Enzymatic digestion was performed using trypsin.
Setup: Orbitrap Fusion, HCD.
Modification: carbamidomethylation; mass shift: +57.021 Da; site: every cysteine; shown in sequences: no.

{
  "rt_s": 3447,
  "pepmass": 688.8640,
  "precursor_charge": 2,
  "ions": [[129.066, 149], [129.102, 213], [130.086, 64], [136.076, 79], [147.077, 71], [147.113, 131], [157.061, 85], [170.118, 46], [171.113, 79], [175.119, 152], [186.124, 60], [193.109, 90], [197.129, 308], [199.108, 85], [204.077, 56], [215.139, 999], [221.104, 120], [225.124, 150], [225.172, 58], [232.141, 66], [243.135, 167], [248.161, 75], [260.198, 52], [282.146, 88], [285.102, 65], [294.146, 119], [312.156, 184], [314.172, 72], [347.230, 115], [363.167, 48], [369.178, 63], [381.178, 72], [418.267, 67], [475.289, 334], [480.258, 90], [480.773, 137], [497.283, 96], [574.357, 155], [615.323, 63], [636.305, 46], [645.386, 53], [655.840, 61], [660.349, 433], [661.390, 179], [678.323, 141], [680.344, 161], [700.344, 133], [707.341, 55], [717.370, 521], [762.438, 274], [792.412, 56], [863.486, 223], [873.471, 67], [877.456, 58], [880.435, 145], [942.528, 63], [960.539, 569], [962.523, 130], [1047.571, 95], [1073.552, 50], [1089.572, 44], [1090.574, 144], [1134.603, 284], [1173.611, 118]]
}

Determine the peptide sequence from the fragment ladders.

The uncharged mass of the precursor at m/z 688.8640 (2+) is 1375.713 Da.

y ions, from the C-terminus, starting at water plus a proton (19.018):
y1 147.113: +128.095 = K
y2 260.198: +113.085 = L/I
y3 347.230: +87.032 = S
y4 418.267: +71.037 = A
y5 475.289: +57.022 = G
y6 574.357: +99.068 = V
y7 661.390: +87.033 = S
y8 762.438: +101.048 = T
y9 863.486: +101.048 = T
y10 960.539: +97.053 = P
y11 1047.571: +87.032 = S
y12 1134.603: +87.032 = S
Taking the last y ion from MH+ leaves 242.12 = a gap that could be E + L/I, or N + Q

So far the sequence reads [242.12]SSPTTSVGASLK, with masses in place of the unread parts. Read L as L or I.

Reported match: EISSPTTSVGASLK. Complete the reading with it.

EI accounts for the 242.12 gap (calc. 242.127).
Whole peptide: calculated 1375.719 Da, measured 1375.713.

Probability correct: 90%
Fragment ions:
- 129.066: internal GA
- 129.102: y1-H2O
- 130.086: y1-NH3
- 147.113: y1
- 171.113: internal PT-CO
- 199.108: internal PT
- 215.139: a2
- 225.124: b2-H2O
- 243.135: b2
- 260.198: y2
- 312.156: b3-H2O
- 347.230: y3
- 418.267: y4
- 475.289: y5
- 480.773: y10++
- 574.357: y6
- 661.390: y7
- 762.438: y8
- 863.486: y9
- 942.528: y10-H2O
- 960.539: y10
- 1047.571: y11
- 1134.603: y12